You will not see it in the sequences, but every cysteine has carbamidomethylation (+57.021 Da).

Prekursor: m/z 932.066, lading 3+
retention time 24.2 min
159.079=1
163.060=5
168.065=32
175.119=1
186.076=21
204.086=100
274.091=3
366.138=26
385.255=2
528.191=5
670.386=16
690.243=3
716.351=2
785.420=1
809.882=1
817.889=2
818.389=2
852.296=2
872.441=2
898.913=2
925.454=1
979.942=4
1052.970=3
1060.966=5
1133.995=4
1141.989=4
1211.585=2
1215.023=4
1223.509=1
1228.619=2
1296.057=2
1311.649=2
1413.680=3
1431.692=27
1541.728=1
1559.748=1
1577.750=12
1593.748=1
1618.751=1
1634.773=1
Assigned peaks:
HexNAc 204.086
HexNAc-2H2O 168.065
Y1 1431.692
HexHexNAc 366.138
HexNAc-H2O 186.076
y6 670.386
Y1+Fuc 1577.750
Y5 2+ 1060.966
Hex2HexNAc 528.191
Y4 2+ 979.942
Y0 1228.619
Y2 2+ 13C 818.389
Y2 2+ 817.889
Y3 2+ 898.913
y8 872.441
Y1 2+ 716.351
y3 385.255
y1 175.119
Y2 1634.773
y7 785.420
Plausible peptides: {"EN(HexNAc3Hex5Fuc1)ISDPTSPLR": "probable, 90%"}
Formula: C111H184N18O64; Monoisotopic mass: 2793.1697 Da; Intensity explained: 85%; Cleavages seen: 5 of 10; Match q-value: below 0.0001; Precursor neutral mass: 2793.176 Da

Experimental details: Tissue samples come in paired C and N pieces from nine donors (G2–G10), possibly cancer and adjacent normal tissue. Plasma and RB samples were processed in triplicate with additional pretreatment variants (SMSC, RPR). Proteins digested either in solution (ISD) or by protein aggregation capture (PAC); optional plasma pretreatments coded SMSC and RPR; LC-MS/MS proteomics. Proteolysis was carried out with trypsin. Tandem mass spectra were obtained by HCD.